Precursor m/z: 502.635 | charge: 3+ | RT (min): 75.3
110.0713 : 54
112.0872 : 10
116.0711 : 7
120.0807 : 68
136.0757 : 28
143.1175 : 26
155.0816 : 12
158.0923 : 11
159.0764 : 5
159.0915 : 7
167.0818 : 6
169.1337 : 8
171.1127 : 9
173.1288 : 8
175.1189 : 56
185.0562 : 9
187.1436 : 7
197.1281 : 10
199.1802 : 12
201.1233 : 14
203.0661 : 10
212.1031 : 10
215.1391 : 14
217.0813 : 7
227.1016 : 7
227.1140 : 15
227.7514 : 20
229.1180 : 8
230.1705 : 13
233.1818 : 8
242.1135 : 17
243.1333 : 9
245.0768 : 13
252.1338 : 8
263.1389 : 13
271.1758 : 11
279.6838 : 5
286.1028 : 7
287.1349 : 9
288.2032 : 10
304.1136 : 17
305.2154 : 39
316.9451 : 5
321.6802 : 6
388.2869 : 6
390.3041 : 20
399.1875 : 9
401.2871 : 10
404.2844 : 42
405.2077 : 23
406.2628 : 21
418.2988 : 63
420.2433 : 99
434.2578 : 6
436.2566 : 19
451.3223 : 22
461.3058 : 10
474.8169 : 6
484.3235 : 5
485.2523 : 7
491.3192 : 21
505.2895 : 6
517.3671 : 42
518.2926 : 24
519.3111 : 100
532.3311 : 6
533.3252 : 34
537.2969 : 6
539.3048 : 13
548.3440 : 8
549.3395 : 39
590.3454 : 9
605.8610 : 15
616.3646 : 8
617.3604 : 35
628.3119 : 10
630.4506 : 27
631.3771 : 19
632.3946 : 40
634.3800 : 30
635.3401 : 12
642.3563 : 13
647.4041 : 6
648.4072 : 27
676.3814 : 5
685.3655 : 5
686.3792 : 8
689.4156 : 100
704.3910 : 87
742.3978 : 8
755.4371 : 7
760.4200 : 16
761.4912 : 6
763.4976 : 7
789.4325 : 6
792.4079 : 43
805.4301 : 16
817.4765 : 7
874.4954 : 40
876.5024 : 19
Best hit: [TMTpro]-DVLGISDTLIR - 99%
Mods: a TMTpro tag on the N-terminus; Elemental formula: C60[13C]7H117N15[15N]2O21; Theoretical neutral mass: 1504.8785 Da; Explained intensity: 37%; Bonds covered: 9 of 10; Species: Homo sapiens; Observed mass: 1504.883 Da
Peak identities:
175.1189: y1
288.2032: y2
401.2871: y3
617.3604: y5
704.3910: y6
817.4765: y7
874.4954: y8
420.2433: b1
519.3111: b2
632.3946: b3
689.4156: b4
158.0923: y1-NH3
271.1758: y2-NH3
484.3235: y4-H2O
686.3792: y6-H2O
491.3192: a2
286.1028: internal-SDT-H2O
304.1136: internal-SDT
112.0872: imm(R-NH3)
305.2154: intact tag

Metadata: Material from Homo sapiens was analysed. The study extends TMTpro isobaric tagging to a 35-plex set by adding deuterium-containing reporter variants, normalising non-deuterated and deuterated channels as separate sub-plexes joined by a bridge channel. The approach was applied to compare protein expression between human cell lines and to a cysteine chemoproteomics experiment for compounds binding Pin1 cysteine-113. Recorded for this sample: material: cells. Digested with trypsin. Peptides were fragmented with HCD.